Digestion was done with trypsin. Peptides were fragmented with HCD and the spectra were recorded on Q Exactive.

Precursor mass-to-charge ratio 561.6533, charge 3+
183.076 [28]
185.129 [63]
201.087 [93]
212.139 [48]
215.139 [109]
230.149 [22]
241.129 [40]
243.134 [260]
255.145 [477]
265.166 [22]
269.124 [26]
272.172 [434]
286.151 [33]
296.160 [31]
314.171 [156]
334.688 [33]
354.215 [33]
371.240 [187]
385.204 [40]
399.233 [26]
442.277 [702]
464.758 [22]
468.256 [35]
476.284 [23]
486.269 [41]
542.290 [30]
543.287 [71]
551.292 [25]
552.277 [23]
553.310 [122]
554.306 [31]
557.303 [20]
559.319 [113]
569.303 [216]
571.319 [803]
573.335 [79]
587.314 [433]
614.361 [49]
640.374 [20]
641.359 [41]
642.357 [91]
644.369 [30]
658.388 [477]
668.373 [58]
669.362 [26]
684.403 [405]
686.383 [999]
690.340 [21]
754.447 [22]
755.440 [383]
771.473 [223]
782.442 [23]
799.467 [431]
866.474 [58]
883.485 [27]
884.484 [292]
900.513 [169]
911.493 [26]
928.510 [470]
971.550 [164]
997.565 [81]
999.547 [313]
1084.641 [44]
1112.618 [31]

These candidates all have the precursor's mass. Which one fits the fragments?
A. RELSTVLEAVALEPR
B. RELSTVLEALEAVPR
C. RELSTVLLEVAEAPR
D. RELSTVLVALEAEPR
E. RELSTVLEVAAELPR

(B)

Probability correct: 99%
Fragment assignments: 686.383 [b6], 571.319 [y5], 442.277 [y4], 658.388 [a6], 255.145 [y2-NH3], 928.510 [b8], 272.172 [y2], 587.314 [b5], 799.467 [b7], 684.403 [y6], 755.440 [y7], 999.547 [b9], 884.484 [y8], 243.134 [int(EL)], 771.473 [a7], 569.303 [b5-H2O], 371.240 [y3], 900.513 [a8], 971.550 [a9], 314.171 [int(LEA)], 553.310 [y5-H2O], 559.319 [a5], 215.139 [int(EL-CO)], 201.087 [int(EA)], 997.565 [y9], 185.129 [int(AL)], 668.373 [b6-H2O], 866.474 [y8-H2O], 486.269 [b4], 468.256 [b4-H2O], 334.688 [b6-H2O²⁺], 354.215 [y3-NH3], 286.151 [b2], 296.160 [int(LEA-H2O)], 183.076 [int(EA-H2O)], 399.233 [b3], 669.362 [b6-NH3], 269.124 [b2-NH3], 782.442 [b7-NH3], 464.758 [b8²⁺]